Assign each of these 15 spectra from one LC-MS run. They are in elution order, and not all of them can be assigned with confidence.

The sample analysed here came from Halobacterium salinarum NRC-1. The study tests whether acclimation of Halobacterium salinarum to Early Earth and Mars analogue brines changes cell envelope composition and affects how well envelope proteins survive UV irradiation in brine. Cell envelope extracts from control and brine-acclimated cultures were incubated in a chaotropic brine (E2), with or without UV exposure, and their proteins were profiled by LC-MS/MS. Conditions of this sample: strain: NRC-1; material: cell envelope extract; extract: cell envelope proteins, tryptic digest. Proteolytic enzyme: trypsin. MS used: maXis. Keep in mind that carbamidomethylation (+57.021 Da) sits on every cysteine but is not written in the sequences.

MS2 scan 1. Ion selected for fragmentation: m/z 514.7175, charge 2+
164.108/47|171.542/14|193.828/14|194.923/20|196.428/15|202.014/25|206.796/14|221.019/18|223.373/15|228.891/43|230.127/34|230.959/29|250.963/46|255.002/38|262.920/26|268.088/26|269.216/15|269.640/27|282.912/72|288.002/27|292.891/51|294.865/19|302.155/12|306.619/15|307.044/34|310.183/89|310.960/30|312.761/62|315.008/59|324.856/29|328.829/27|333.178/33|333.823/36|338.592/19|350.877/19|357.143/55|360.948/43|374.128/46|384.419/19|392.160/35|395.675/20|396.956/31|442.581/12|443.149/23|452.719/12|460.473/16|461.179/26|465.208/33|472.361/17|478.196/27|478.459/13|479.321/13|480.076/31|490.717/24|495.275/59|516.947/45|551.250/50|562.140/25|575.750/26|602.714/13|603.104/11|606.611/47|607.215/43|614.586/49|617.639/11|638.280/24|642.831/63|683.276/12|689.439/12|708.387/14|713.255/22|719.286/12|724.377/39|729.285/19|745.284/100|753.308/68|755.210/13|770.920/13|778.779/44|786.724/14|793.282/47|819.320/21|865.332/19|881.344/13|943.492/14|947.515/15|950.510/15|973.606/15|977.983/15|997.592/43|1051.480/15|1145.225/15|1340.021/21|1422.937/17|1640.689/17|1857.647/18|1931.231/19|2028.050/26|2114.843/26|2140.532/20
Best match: QFDSM(ox)ADAK
Reliability: very likely, 90%
Mods: oxidation on M5
Chemical formula: C42H65N11O17S
From protein: dolichyl-phosphooligosaccharide-protein glycotransferase (tot, Q9HQP2)
Residues: 838-846
Ion assignments: 333.178 [y3], 478.196 [b4], 551.250 [y5], 607.215 [b5-H2O], 638.280 [y6], 753.308 [y7], 793.282 [b7-H2O]

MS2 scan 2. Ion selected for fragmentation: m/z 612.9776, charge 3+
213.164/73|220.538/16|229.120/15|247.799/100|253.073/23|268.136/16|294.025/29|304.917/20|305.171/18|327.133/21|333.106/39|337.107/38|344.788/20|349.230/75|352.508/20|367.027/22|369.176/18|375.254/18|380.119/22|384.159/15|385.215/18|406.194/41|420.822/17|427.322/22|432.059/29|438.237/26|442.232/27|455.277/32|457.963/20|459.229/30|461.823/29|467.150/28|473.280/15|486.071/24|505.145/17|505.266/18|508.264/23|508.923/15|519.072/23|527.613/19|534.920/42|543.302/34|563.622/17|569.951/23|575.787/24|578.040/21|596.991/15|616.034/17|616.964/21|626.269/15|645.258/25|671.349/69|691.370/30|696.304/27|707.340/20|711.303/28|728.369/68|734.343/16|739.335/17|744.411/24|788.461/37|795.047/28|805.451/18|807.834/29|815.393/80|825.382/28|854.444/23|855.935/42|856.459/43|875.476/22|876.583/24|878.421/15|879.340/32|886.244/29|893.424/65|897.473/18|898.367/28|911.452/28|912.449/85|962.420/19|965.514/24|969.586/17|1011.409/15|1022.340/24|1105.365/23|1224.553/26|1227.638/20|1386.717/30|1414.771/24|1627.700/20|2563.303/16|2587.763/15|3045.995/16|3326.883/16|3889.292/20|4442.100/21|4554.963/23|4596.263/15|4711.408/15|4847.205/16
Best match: VIVNENGQAPSGGGGPVER
Reliability: very likely, 90%
Mods: none
Chemical formula: C76H125N25O28
From protein: Halocyanin HcpE (hcpE, Q9HRQ9)
Residues: 164-182
Ion assignments: 213.164 [b2], 385.215 [y3-H2O], 575.787 [y13-H2O++], 671.349 [y7], 728.369 [y8], 815.393 [y9], 854.444 [b8], 912.449 [y10]

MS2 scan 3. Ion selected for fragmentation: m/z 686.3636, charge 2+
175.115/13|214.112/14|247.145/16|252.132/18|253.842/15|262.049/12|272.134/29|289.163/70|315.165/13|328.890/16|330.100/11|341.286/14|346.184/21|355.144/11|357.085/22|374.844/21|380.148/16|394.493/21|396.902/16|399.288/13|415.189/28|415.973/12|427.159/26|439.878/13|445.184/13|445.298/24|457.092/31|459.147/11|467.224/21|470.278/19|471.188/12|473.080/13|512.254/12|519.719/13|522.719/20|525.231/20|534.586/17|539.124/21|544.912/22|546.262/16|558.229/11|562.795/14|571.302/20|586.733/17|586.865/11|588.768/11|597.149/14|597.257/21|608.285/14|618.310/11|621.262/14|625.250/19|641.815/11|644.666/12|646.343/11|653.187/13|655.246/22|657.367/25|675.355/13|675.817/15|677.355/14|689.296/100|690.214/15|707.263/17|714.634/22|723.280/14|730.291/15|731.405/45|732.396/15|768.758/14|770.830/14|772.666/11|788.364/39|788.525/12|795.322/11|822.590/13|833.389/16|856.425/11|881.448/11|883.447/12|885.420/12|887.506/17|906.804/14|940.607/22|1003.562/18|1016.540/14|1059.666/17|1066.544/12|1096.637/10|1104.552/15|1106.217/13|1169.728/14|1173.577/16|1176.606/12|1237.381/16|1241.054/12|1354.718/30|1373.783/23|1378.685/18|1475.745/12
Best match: VVNGDGVITLDNR
Reliability: very likely, 90%
Mods: none
Chemical formula: C57H98N18O21
From protein: Transducer protein BasT (basT, B0R6I4)
Residues: 208-220
Ion assignments: 272.134 [y2-NH3], 289.163 [y2], 467.224 [b5-H2O], 525.231 [b6-NH3], 618.310 [y5], 677.355 [precursor-H2O++], 731.405 [y6], 887.506 [y8], 1066.544 [b11-NH3], 1173.577 [y11]

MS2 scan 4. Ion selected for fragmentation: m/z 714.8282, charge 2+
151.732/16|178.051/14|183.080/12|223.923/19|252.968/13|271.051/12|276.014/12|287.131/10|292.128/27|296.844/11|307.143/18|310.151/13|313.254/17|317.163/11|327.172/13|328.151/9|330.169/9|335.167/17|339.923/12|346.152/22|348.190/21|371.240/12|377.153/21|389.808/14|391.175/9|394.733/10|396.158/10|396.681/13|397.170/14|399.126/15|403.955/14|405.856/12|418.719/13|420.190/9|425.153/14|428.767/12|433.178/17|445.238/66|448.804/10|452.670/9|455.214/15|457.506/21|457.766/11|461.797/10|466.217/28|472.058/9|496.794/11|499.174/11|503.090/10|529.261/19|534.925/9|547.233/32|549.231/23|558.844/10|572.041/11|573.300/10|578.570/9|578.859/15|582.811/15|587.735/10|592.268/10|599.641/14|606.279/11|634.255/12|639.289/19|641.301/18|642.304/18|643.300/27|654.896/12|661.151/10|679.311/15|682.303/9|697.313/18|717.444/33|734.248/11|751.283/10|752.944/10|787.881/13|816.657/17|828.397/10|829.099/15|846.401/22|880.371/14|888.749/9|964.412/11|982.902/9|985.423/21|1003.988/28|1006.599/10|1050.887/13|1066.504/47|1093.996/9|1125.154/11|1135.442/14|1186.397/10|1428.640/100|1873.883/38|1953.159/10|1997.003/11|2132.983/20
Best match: FSGAGYSWQPSGGK
Reliability: very likely, 90%
Mods: none
Chemical formula: C65H89N17O20
From protein: Cytochrome bc1 complex Rieske iron-sulfurprotein (petA, Q9HRR1)
Residues: 136-149
Ion assignments: 292.128 [b3], 348.190 [y4], 420.190 [b5], 445.238 [y5], 573.300 [y6], 641.301 [y13++], 828.397 [y8-H2O], 846.401 [y8], 1066.504 [y10]

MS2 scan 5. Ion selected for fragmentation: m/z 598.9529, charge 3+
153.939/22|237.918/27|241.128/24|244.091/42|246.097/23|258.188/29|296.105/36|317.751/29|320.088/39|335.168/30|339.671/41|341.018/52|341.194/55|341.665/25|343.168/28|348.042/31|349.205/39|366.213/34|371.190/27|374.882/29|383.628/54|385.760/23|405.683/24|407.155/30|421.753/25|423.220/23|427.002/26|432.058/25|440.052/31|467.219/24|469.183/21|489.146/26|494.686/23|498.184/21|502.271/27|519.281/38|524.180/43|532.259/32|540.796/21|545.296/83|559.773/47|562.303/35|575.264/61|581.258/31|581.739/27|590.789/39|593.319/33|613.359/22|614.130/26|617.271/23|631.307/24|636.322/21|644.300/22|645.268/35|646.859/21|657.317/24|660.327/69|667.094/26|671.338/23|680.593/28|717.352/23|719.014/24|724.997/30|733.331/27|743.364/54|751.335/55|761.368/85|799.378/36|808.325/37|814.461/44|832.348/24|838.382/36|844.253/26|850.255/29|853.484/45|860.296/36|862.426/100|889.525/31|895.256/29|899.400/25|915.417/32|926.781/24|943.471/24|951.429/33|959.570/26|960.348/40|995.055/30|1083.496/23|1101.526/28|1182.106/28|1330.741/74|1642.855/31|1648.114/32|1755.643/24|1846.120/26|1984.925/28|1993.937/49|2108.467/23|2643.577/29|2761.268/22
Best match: TAFDQLQETTDTPATR
Reliability: very likely, 90%
Mods: none
Chemical formula: C75H119N21O30
From protein: ABC-type transport system periplasmic substrate-binding protein (Probable substrateglycerol-3-phosphate) (ugpB, Q9HHQ8)
Residues: 394-409
Ion assignments: 545.296 [y5], 660.327 [y6], 743.364 [y7-H2O], 761.368 [y7], 862.426 [y8], 915.417 [b8-H2O], 1101.526 [y10-H2O]

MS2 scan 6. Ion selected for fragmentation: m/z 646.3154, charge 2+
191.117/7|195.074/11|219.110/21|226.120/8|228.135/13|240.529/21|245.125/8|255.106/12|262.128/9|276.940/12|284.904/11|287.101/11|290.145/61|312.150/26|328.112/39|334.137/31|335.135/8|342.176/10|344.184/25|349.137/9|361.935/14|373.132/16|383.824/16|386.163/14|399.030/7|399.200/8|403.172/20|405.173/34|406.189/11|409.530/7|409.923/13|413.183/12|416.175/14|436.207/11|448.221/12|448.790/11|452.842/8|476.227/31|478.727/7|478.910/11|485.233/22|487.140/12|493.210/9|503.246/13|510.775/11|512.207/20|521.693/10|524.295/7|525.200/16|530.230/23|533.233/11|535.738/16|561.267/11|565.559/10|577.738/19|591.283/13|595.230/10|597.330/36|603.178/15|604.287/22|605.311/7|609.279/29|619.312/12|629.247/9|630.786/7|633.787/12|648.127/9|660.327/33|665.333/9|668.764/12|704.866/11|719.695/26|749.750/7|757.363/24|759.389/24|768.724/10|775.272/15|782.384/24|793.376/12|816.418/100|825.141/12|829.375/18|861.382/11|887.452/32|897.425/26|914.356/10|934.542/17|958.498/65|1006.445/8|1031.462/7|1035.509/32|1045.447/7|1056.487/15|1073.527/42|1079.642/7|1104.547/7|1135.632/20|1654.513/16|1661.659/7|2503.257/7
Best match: AFDAAGVAALDDR
Reliability: near certain, 99%
Mods: none
Chemical formula: C55H86N16O20
From protein: Cytochrome-like protein (fbr, P82857)
Residues: 506-518
Ion assignments: 191.117 [a2], 219.110 [b2], 228.135 [int. AGV], 290.145 [y2], 334.137 [b3], 405.173 [b4], 533.233 [b6], 660.327 [y6], 759.389 [y7], 816.418 [y8], 887.452 [b10], 958.498 [y10], 1056.487 [y11-NH3], 1073.527 [y11]

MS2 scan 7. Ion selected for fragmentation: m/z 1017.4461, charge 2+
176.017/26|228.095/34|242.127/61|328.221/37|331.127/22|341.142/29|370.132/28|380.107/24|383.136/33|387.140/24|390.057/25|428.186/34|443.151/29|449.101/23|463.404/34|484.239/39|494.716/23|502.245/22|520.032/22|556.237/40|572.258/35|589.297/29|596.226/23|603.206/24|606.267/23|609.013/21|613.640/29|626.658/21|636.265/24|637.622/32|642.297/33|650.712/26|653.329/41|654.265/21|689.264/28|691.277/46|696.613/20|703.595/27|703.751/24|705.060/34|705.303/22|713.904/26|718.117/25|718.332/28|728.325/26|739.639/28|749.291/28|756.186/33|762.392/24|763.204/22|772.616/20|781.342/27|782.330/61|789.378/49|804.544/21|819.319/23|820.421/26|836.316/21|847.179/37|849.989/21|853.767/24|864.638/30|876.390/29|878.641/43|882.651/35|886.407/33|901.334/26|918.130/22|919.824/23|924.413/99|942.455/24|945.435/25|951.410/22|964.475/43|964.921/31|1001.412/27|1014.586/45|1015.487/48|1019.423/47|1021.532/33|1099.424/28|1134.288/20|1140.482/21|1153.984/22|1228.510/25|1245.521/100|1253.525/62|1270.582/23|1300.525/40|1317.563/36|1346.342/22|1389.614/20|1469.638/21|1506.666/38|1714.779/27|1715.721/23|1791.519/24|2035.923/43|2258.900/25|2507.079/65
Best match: AIFGEAEAPEPSAGDGAAATSD
Reliability: toss-up, 60%
Ion assignments: 589.297 [b6], 689.264 [y8-H2O], 718.332 [b7], 789.378 [b8], 1001.412 [y12-H2O], 1015.487 [b10], 1019.423 [y12], 1245.521 [y14], 1270.582 [b13]

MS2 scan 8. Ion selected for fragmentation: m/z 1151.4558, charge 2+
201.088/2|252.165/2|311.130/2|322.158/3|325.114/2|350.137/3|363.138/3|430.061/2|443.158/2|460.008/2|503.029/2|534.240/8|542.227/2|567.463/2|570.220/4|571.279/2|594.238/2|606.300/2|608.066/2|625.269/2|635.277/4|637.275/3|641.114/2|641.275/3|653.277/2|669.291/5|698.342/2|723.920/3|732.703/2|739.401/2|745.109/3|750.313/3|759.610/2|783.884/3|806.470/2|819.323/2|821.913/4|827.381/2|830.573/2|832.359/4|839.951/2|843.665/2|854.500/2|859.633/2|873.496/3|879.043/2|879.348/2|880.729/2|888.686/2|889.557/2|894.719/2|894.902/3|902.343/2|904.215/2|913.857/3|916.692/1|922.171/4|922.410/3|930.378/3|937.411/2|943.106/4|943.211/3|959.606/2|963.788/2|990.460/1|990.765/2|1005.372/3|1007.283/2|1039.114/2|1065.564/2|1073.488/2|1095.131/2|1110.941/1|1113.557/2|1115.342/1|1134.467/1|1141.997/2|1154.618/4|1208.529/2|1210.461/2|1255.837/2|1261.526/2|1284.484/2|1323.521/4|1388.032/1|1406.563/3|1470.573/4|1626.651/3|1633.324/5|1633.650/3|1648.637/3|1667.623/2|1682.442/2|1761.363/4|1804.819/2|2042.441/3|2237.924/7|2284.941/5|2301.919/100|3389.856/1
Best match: GYGYEVYM(ox)DDTIEDTPDM(ox)R
Reliability: very likely, 90%
Mods: oxidation on M8 and oxidation on M18
Chemical formula: C97H140N22O39S2
From protein: Archaeal Lon protease (VNG_0303G, Q9HSC3)
Residues: 364-382
Ion assignments: 322.158 [y2], 534.240 [y4], 542.227 [a5], 570.220 [b5], 635.277 [y5], 653.277 [y11-H2O++], 669.291 [b6], 750.313 [y6], 832.359 [b7], 879.348 [y7], 1208.529 [y10], 1323.521 [y11], 1470.573 [y12], 1633.650 [y13], 1667.623 [b14], 2301.919 [precursor]

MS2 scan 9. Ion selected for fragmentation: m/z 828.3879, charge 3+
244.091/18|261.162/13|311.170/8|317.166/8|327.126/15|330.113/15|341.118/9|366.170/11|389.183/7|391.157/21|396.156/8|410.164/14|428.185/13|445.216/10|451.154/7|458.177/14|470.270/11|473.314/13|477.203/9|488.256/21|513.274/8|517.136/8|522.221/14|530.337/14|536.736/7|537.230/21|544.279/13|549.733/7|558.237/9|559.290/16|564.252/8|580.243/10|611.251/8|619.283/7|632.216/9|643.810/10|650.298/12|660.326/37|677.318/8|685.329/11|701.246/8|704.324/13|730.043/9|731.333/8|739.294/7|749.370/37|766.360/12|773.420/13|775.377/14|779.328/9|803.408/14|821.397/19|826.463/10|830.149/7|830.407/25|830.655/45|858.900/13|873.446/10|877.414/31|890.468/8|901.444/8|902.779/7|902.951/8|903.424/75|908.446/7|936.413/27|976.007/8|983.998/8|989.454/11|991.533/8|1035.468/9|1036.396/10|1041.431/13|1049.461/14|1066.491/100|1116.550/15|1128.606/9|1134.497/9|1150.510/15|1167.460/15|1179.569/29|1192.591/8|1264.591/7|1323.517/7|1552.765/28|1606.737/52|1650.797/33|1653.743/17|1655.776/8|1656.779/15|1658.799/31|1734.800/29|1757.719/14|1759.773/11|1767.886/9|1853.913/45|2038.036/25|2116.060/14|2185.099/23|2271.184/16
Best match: NFM(ox)QLVQPDNTIYGGETAANGAR
Reliability: very likely, 90%
Mods: oxidation on M3
Chemical formula: C105H163N31O37S
Ion assignments: 327.126 [int. PDN], 389.183 [int. M(ox)QL], 488.256 [y5], 559.290 [y6], 650.298 [b5], 704.324 [int. PDNTIY], 749.370 [b6], 858.900 [y17-H2O++], 877.414 [b7], 903.424 [y10], 908.446 [y18-H2O++], 1049.461 [y11-NH3], 1066.491 [y11], 1179.569 [y12], 1606.737 [y16], 1734.800 [y17]
Another precursor seems to contribute: DQFLDVGGYDPNTGR [z=2] - 244.091 [b2], 391.157 [b3], 544.279 [y5], 936.413 [y9], 1150.510 [y11]

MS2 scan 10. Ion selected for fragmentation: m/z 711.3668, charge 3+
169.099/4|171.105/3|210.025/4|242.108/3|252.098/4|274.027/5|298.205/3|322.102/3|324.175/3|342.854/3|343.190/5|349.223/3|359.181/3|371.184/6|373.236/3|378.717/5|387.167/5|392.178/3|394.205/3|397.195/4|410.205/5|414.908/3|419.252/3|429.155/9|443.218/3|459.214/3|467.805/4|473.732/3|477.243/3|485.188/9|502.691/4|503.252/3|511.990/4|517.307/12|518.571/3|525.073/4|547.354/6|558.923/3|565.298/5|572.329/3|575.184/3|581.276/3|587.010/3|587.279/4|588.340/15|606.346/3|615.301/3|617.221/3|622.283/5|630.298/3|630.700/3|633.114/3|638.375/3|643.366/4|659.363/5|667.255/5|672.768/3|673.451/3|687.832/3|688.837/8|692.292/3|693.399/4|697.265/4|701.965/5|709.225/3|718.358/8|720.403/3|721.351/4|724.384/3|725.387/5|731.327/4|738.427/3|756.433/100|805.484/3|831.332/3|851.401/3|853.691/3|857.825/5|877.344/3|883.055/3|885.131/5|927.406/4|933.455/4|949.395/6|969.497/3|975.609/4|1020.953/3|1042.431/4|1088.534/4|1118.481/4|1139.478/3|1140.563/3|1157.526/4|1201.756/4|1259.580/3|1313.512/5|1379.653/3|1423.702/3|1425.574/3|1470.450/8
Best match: ALLEQYTDTAGNVPAAVATAR
Reliability: toss-up, 60%
Ion assignments: 378.717 [y8++], 419.252 [y9-H2O++], 517.307 [y5], 588.340 [y6], 738.427 [y8-H2O], 756.433 [y8], 1088.534 [b10-H2O], 1259.580 [b12-H2O]

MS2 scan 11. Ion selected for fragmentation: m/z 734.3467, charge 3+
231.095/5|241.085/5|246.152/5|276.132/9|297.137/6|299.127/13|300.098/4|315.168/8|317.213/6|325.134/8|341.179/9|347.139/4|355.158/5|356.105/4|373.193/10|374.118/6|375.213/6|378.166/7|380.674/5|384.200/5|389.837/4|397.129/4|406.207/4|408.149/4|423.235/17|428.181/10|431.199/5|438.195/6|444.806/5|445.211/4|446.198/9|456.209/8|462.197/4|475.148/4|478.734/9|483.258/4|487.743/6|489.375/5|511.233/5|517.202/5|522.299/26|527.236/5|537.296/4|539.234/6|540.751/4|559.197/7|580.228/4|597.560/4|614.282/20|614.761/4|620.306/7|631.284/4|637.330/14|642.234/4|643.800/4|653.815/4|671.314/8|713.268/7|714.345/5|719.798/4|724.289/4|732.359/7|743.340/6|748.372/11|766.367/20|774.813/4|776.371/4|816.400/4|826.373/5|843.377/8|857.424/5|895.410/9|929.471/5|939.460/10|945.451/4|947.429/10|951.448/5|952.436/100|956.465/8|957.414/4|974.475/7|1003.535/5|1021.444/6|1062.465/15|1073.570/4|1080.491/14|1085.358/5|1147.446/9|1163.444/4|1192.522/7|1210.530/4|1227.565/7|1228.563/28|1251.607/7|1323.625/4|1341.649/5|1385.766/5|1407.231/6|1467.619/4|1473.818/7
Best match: TEGSVASGATIFQGEEDVTFR
Reliability: very likely, 90%
Mods: none
Chemical formula: C94H145N25O36
From protein: Cell surface glycoprotein (csg, P0DME1)
Residues: 63-83
Ion assignments: 231.095 [b2], 276.132 [int. FQ], 356.105 [int. EED-H2O], 374.118 [int. EED], 406.207 [y3-NH3], 423.235 [y3], 456.209 [b5-H2O], 462.197 [int. FQGE], 522.299 [y4], 527.236 [b6-H2O], 540.751 [y9++], 614.282 [y10++], 620.306 [y5-NH3], 637.330 [y5], 748.372 [y6-H2O], 766.367 [y6], 776.371 [y14-H2O++], 843.377 [b10-H2O], 895.410 [y7], 952.436 [y8], 956.465 [b11-H2O], 974.475 [b11], 1062.465 [y9-H2O], 1080.491 [y9], 1210.530 [y10-NH3], 1227.565 [y10], 1323.625 [y11-NH3]

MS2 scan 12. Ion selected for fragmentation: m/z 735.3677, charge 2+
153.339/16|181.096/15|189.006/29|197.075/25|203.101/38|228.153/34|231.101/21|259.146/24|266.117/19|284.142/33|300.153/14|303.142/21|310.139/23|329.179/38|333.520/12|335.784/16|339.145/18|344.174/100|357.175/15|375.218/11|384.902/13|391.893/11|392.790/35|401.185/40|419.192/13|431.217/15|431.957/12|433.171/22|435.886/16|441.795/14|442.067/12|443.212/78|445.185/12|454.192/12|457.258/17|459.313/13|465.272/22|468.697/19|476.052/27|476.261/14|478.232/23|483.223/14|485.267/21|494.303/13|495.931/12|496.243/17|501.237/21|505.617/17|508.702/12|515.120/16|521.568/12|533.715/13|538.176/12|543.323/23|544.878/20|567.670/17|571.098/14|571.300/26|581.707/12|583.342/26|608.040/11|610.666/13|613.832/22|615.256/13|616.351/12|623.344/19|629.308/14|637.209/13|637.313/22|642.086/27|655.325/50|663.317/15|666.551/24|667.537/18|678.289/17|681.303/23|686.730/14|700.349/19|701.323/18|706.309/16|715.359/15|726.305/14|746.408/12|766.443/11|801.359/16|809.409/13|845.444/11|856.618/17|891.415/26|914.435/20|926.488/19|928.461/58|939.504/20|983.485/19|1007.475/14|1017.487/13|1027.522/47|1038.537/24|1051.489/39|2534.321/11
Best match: TELIAGDIDVPTEP
Reliability: very likely, 90%
Mods: none
Chemical formula: C64H104N14O25
From protein: ABC-type transport system periplasmicsubstrate-binding protein (Probable substrate sugar) (tsgA, Q9HR20)
Residues: 336-349
Ion assignments: 203.101 [a2], 231.101 [b2], 443.212 [y4], 457.258 [b4], 700.349 [b7], 928.461 [b9], 1027.522 [b10]

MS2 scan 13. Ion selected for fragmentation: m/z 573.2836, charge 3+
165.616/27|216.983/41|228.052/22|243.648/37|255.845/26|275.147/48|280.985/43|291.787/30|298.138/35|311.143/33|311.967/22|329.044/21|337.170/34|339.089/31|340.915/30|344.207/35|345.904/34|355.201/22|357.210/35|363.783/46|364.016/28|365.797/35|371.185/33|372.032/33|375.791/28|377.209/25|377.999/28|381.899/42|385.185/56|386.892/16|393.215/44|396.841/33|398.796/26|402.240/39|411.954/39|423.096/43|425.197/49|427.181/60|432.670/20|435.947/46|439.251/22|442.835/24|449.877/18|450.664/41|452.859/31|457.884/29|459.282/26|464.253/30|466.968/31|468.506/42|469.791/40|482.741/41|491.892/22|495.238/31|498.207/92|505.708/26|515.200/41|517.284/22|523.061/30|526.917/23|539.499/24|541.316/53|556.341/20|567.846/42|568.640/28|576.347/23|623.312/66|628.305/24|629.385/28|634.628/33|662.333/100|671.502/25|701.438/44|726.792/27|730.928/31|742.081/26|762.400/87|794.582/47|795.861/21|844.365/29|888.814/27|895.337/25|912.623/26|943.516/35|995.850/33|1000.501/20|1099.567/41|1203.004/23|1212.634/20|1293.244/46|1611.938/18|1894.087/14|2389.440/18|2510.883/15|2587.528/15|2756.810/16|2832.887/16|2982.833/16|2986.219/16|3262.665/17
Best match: EQAADISEIVDAVTEK
Reliability: very likely, 90%
Mods: none
Chemical formula: C72H120N18O30
From protein: Transducer protein MpcT (mpcT, B0R367)
Residues: 419-434
Ion assignments: 377.209 [y3], 515.200 [b5], 628.305 [b6], 662.333 [y6], 844.365 [b8]

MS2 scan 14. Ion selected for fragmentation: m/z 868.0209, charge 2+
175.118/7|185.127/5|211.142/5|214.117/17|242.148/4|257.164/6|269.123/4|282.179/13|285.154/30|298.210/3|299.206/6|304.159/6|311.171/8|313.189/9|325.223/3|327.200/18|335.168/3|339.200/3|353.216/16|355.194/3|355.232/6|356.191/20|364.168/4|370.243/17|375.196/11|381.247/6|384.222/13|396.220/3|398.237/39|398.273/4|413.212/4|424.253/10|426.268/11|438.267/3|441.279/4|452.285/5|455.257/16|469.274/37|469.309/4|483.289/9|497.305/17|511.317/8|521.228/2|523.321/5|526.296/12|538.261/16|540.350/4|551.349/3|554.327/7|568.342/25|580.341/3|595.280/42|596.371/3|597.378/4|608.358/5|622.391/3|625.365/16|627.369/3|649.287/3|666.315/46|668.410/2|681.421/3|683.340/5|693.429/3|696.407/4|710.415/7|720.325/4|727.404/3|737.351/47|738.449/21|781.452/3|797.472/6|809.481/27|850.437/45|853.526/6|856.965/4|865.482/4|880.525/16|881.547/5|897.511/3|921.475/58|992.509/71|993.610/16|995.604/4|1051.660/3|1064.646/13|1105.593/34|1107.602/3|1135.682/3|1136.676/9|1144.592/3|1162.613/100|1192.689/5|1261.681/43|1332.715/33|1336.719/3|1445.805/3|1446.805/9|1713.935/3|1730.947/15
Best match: ALLVTQLVGLPGLDIGR
Reliability: toss-up, 45%
Ion assignments: 175.118 [y1], 185.127 [b2], 298.210 [b3], 710.415 [y14-H2O++], 727.404 [y7], 897.511 [y9]

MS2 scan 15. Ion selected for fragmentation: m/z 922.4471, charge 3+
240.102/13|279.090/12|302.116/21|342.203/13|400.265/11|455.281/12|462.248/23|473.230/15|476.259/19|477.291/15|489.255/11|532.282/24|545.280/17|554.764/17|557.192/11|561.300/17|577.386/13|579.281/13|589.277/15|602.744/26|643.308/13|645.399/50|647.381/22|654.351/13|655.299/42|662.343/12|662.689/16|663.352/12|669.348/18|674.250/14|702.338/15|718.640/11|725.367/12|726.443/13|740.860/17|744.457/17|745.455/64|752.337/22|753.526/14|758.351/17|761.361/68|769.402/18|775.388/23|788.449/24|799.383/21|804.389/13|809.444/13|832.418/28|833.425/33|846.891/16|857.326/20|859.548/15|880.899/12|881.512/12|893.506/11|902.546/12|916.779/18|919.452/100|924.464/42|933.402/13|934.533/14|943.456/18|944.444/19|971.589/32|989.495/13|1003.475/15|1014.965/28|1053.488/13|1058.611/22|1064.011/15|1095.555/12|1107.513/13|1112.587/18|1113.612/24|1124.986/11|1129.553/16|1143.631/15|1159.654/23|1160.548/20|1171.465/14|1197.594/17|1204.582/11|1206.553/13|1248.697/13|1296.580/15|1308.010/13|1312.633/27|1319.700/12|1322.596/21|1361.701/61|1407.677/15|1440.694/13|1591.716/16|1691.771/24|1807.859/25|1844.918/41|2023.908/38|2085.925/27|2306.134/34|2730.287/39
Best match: YVALIDLINQYYDDFSATQQTQR
Reliability: very likely, 90%
Mods: none
Chemical formula: C124H185N31O41
From protein: ABC-type transport system periplasmicsubstrate-binding protein (ibp, Q9HR04)
Residues: 86-108
Ion assignments: 532.282 [y4], 643.308 [y5-NH3], 788.449 [b7], 832.418 [y7], 916.779 [precursor-NH3+++], 919.452 [y8], 1143.631 [b10], 1296.580 [y11]
Another precursor seems to contribute: QAFLTEQAAM(ox)LWDSTSNLVSLVAGAK [z=3] - 561.300 [b5], 744.457 [y8], 1058.611 [y11], 1159.654 [y12]